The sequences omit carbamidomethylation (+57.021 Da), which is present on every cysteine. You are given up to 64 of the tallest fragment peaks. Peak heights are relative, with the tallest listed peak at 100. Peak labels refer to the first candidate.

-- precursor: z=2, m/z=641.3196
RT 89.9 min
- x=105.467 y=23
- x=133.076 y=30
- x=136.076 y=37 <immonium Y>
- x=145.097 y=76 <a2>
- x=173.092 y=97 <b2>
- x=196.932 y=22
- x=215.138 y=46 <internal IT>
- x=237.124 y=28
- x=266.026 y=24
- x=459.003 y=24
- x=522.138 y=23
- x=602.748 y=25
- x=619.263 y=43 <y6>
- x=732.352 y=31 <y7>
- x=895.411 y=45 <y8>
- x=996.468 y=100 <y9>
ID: TAITYIDNADGK
P(correct): 0.90
Mods: none
Molecular formula: C55H88N14O21
Calculated mass: 1280.6248 Da
Precursor error: -0.2 ppm
Explained intensity: 71%
Cleavages seen: 5 of 11

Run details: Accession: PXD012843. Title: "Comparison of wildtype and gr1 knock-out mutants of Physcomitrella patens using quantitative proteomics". Origin (species): Physcomitrium patens. Recorded for this sample: material: protonema; treatment: high light; time: 1 h; mixed genotypes: wild type background (plastid roGFP2 sensor line) and gr1 knockout. Protease used: trypsin. Instrument and fragmentation method: Q Exactive, HCD.